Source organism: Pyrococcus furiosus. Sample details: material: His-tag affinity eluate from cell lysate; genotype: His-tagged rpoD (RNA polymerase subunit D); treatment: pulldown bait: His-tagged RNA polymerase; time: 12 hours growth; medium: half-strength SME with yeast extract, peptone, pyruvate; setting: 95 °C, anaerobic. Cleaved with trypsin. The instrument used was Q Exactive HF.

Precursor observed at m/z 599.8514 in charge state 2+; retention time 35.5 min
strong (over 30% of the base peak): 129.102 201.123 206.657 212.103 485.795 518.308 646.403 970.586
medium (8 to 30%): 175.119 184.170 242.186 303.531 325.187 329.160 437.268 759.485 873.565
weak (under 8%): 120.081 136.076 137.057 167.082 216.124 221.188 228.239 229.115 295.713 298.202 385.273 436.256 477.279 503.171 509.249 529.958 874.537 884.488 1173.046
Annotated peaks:
175.119: y1 +R
518.308: y4 +PVF
646.403: y5 +K
759.485: y6 +L
437.268: y7^2 +N
970.586: y8 +P
485.795: y8^2
229.115: b2 +DL
477.279: y8-17^2
201.123: a2
212.103: internal-PN
242.186: internal-LK
325.187: internal-LPN
120.081: imm(F)
Likeliest peptide: DLPNLKPVFR - almost certain
PTMs: none | Elemental formula: C56H91N15O14 | Theoretical neutral mass: 1197.6870 Da | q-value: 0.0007 | From protein: Large ribosomal subunit protein uL30 (rpl30, Q9HH78) | Location: 109-118 | Organism: Pyrococcus furiosus | Neutral mass: 1197.688 Da